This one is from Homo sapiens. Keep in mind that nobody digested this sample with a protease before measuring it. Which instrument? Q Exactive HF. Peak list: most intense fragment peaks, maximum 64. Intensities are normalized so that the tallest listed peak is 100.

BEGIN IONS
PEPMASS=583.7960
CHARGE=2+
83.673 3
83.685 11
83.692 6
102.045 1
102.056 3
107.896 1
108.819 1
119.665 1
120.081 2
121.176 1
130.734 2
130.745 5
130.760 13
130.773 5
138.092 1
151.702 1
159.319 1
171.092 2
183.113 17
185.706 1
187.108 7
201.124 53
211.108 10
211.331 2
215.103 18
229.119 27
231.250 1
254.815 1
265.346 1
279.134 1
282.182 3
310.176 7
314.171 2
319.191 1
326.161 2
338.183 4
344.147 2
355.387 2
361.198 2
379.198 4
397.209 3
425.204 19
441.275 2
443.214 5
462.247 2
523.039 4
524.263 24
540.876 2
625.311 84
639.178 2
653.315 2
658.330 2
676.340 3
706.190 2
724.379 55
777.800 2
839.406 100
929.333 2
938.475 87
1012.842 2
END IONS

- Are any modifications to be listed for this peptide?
  Negative.

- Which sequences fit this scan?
  EVVDVTWRY - high, 99%

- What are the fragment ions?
  102.056: a1, 187.108: int VD-CO, 201.124: a2, 211.108: b2-H2O, 215.103: int VD, 229.119: b2, 310.176: b3-H2O, 314.171: int VVD, 338.183: y2, 425.204: b4-H2O, 443.214: b4, 524.263: y3, 625.311: y4, 724.379: y5, 839.406: y6, 938.475: y7

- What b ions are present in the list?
  b2 and b4.

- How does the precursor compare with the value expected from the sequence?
  m/z (calc) = 583.7957; error = +0.6 ppm.

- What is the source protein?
  Peptide-N(4)-(N-acetyl-beta-glucosaminyl)asparagine amidase (NGLY1, Q96IV0), residues 383 to 391.

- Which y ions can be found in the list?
  y2, y3, y4, y5, y6 and y7.